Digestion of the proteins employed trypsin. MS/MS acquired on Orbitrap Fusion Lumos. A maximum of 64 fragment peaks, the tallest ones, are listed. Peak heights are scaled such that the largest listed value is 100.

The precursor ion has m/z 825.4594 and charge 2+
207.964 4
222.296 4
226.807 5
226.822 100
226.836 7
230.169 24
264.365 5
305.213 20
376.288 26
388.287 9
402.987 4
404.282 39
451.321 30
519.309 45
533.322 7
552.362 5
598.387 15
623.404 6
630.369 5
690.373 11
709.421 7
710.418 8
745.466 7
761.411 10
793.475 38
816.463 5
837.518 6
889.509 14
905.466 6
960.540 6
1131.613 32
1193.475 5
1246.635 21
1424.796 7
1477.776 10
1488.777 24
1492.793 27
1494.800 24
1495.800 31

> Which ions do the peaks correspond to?
451.321 (y1 +K(tmtpro)), 598.387 (y2 +F), 889.509 (y5 +GSF), 960.540 (y6 +A), 1131.613 (y8 +GN), 1246.635 (y9 +N(deam)), 404.282 (b1 +(tmtpro)-V), 519.309 (b2 +N(deam)), 690.373 (b4 +GN), 761.411 (b5 +A), 905.466 (b7 +GS), 376.288 (a1), 305.213 (cleaved tag)

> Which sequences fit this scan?
#1 (tmtpro)-VN(deam)GNAGSFFK(tmtpro) [99%]

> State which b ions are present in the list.
b1, b2, b4, b5 and b7.

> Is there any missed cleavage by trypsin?
No.

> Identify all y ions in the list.
y1, y2, y5, y6, y8 and y9.